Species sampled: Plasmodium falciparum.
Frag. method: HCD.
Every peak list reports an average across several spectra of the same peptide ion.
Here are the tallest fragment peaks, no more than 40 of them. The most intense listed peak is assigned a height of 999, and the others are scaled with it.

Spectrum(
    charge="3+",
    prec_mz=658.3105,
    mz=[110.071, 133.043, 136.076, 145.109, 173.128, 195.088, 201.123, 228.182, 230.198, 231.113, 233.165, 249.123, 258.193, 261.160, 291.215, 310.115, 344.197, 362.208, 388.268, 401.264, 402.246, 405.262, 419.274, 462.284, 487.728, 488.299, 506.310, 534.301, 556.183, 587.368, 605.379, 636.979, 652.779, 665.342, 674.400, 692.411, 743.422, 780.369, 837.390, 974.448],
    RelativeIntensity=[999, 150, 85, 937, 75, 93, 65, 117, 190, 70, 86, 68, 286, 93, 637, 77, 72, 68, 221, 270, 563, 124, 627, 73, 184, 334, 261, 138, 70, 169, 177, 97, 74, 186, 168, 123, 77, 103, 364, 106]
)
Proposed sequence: (itraq4)-LFTVSC(cam)M(ox)HGDMDQK(itraq4)
Match probability: 99%
Formula: C77[13C]6H133N21[15N]2O26S3; Calculated mass: 1971.9096 Da; Share of listed intensity explained: 88%; Residues whose order the peaks leave open: C6-M7
Fragment assignments:
- 110.071: imm(H)
- 133.043: imm(C(cam))
- 145.109: cleaved tag
- 173.128: internal TV-28
- 195.088: internal HG
- 201.123: internal TV
- 230.198: a1
- 231.113: internal FT-18
- 249.123: internal FT
- 258.193: b1
- 291.215: y1
- 310.115: internal HGD
- 401.264: y2-18
- 402.246: y2-17
- 405.262: b2
- 419.274: y2
- 487.728: y7^2
- 488.299: b3-18
- 506.310: b3
- 534.301: y3
- 587.368: b4-18
- 605.379: b4
- 636.979: precursor-64^3
- 665.342: y4
- 674.400: b5-18
- 692.411: b5
- 780.369: y5
- 837.390: y6
- 974.448: y7